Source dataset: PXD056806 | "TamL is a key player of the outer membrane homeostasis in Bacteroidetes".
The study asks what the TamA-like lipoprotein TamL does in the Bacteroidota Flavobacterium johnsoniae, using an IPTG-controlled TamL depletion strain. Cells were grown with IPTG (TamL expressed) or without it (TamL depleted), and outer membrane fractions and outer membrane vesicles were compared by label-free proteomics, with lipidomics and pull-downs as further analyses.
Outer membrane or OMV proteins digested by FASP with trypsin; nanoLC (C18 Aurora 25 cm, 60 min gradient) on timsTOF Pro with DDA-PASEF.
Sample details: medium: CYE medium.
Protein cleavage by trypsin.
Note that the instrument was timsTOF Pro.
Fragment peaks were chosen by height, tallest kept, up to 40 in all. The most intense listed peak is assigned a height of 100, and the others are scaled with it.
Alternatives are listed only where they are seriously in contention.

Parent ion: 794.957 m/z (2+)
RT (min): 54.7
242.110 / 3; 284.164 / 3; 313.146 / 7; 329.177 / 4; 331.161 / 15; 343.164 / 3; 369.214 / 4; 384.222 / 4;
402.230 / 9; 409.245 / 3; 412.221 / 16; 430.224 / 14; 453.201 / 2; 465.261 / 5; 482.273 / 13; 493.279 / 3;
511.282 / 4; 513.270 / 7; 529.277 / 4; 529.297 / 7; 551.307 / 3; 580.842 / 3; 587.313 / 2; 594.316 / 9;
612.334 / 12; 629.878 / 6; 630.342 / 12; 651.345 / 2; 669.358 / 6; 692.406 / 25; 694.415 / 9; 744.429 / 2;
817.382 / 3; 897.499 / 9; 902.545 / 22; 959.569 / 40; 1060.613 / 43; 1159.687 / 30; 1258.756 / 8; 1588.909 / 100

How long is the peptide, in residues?
It has 16 residues.

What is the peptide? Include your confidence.
TTGAVVTGPIPLPTHK [secure]

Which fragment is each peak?
b3-H2O: 242.11
b4-H2O: 313.15
b4: 331.16
int TGPI: 369.21
int PLPT: 409.25
b5-H2O: 412.22
b5: 430.22
y4: 482.27
b6-H2O: 511.28
b6: 529.30
b7-H2O: 612.33
y12++: 629.88
b7: 630.34
b8-H2O: 669.36
y6: 692.41
y15++: 744.43
b10: 897.50
y8: 902.55
y9: 959.57
y10: 1060.61
y11: 1159.69
y12: 1258.76
precursor: 1588.91

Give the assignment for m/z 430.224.
Ion: b5. m/z: 430.224. Corresponds to the first 5 residues (TTGAV), charge 1+.

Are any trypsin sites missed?
None were missed.

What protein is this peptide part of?
Small ribosomal subunit protein uS10 (rpsJ, A5FMY2), residues 30 to 45.